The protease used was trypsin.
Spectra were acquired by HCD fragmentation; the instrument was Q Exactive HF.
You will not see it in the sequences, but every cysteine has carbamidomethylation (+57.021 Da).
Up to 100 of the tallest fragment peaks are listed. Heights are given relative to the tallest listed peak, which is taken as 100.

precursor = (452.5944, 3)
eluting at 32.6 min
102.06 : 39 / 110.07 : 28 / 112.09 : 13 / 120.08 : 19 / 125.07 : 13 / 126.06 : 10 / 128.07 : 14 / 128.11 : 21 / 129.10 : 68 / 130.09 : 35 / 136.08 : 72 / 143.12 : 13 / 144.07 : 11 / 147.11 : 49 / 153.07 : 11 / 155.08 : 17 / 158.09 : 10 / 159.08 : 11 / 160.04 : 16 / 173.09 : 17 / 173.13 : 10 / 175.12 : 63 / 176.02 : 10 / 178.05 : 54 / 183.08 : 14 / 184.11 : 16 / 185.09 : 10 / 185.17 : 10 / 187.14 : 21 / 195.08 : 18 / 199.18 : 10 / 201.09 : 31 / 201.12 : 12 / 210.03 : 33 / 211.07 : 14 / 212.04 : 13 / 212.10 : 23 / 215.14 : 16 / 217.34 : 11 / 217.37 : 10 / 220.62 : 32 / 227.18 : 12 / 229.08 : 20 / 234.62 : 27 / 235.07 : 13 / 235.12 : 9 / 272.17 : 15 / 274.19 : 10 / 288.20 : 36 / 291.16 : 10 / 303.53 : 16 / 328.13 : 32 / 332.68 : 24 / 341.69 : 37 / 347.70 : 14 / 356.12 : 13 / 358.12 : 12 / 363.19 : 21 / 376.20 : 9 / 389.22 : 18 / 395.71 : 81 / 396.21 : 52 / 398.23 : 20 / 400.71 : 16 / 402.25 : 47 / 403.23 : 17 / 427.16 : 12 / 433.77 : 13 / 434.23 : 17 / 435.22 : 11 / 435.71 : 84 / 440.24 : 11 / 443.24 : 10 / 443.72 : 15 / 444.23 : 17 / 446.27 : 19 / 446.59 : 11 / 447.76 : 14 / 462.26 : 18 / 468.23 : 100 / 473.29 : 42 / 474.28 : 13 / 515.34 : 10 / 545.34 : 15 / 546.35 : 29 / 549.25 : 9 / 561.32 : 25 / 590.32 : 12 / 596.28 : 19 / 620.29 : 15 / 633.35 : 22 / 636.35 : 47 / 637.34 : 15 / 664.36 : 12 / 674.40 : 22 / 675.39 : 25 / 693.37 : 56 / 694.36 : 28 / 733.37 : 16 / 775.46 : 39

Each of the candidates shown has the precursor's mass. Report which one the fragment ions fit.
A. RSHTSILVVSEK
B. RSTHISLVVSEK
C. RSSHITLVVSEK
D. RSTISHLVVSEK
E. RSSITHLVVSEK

(C)

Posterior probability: 0.99
Peak labels: 102.06 [immonium E], 110.07 [immonium H], 112.09 [immonium R-NH3], 129.10 [y1-H2O], 130.09 [y1-NH3], 147.11 [y1], 173.09 [y3-H2O^2], 234.62 [b4^2], 291.16 [b5^2], 332.68 [b6-H2O^2], 341.69 [b6^2], 363.19 [y3], 389.22 [b7-H2O^2], 398.23 [b7^2], 440.24 [a4], 446.59 [precursor-H2O^3], 447.76 [b8^2], 462.26 [y4], 468.23 [b4], 561.32 [y5], 664.36 [b6-H2O], 674.40 [y6], 775.46 [y7]
Likely interfering peptide: NPGYANLR (2+, m/z 452.74): 175.12 [y1], 212.10 [b2], 288.20 [y2], 402.25 [y3], 473.29 [y4], 636.35 [y5], 693.37 [y6]